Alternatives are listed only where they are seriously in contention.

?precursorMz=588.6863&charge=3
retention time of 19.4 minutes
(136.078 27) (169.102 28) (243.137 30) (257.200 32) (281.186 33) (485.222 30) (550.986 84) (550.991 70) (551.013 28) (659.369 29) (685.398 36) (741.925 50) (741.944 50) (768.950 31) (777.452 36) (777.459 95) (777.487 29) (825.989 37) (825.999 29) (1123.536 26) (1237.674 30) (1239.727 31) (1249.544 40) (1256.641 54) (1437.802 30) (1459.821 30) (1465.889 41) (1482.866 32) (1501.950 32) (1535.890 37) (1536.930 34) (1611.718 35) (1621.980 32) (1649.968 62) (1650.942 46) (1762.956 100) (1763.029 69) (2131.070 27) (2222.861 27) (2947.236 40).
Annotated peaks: 659.369 y5 | 685.398 y11²⁺ | 1482.866 y12 | 741.944 y12²⁺ | 777.459 y13²⁺ | 1650.942 y14 | 825.989 y14²⁺ | 550.991 y14³⁺ | 1465.889 y12-NH3 | 1535.890 y13-H2O | 768.950 y13-NH3²⁺
Top candidate: LPALLENLKLRKQNN, probability 90%
Chemical formula: C78H138N24O22; Share of listed intensity explained: 31%; Cleavages seen: 5 of 14; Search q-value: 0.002; Source protein: Transferrin receptor protein 1 (TFRC, P02786); Order taken from the database: L5-L10, R11-N15

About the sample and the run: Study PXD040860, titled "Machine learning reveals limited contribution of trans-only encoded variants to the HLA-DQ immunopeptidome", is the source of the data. Sample origin: Homo sapiens. Conditions of this sample: run type: fraction series; strain: IHW09013; material: HLA-homozygous B lymphoblastoid cells; medium: RPMI with 15% fetal bovine serum and sodium pyruvate; extract: HLA-DQ-bound peptides (SPVL3 antibody affinity eluate); fraction: RP-HPLC fraction 22. Digestion: none; peptides measured without protease treatment. Instrument = TripleTOF 5600.